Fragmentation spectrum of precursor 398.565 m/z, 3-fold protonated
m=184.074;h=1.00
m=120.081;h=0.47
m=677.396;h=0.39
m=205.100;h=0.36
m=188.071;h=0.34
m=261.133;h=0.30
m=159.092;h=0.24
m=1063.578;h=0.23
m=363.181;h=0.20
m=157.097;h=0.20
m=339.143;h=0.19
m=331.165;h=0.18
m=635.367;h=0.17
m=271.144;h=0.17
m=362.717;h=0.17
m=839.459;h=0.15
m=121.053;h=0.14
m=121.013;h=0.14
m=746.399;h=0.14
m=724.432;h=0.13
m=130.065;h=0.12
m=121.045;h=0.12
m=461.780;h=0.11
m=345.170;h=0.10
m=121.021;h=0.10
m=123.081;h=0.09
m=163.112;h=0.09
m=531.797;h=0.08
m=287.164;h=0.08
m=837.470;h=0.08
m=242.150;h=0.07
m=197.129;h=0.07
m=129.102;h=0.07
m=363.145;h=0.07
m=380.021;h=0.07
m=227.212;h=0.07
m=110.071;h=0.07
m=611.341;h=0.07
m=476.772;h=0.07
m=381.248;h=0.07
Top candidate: LQLDIRHLW
Est. probability: 0.99
Other possibilities: none
Formula: C56H88N16O13; Monoisotopic mass: 1192.6717 Da; Cleavages seen: 5 of 8; Protein match: Condensin complex subunit 1 (NCAPD2, Q15021); Residues: 177-185; Order not fixed by the main ion series: L1-Q2, R6-L8
Peak labels: 110.071 = immonium H, 159.092 = immonium W, 205.100 = y1, 242.150 = b2, 362.717 = y5++, 476.772 = y7++, 531.797 = y8-H2O++, 611.341 = y4, 724.432 = y5, 839.459 = y6, 1063.578 = y8-NH3

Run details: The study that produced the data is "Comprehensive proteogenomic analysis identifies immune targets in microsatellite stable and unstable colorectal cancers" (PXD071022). Sample organism: Homo sapiens. Conditions of this sample: material: primary tumor tissue (colon); clinical group: colorectal adenocarcinoma; extract: HLA class I peptides (W6/32 immunoprecipitation). These peptides were analyzed without prior protease digestion. Note that the instrument was Orbitrap Ascend.